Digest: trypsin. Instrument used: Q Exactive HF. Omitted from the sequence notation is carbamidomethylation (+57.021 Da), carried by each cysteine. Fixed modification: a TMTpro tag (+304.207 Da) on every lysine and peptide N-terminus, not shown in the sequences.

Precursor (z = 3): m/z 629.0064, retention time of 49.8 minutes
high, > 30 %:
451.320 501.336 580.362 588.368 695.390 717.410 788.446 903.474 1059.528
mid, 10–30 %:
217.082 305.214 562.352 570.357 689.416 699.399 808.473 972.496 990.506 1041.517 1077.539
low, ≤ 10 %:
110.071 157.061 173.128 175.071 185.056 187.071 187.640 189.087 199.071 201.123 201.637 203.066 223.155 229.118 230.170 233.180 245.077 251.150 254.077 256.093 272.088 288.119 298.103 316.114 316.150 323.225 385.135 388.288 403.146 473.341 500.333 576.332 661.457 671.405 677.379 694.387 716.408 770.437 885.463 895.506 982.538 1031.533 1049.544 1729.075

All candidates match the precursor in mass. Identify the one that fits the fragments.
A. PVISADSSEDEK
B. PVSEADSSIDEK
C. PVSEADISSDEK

Which one? B, PVSEADSSIDEK. Match counts for b and y ions: 4 for A, 13 for B and 9 for C.

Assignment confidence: confident
Fragment annotation: y3 (695.390), b4 (717.410), b2 (501.336), y1 (451.320), b8-H2O (1059.528), y2 (580.362), b3 (588.368), b6 (903.474), b5 (788.446), b3-H2O (570.357), b4-H2O (699.399), y4 (808.473), a4 (689.416), internal SE (217.082), b8 (1077.539), cleaved tag (305.214), b7 (990.506), b7-H2O (972.496), y2-H2O (562.352), internal SI-CO (173.128), y3-H2O (677.379), a2 (473.341), internal SE-H2O (199.071), internal SEAD (403.146), y5 (895.506), b6-H2O (885.463), internal SS-H2O (157.061), internal AD (187.071), a8 (1049.544), internal SI (201.123), internal ID (229.118), internal EAD-H2O (298.103), y6 (982.538), b5-H2O (770.437), internal DE (245.077), internal EAD (316.114), internal VSE (316.150), internal DS-H2O (185.056), internal SE-CO (189.087), internal SEA (288.119), internal SS (175.071), internal DS (203.066)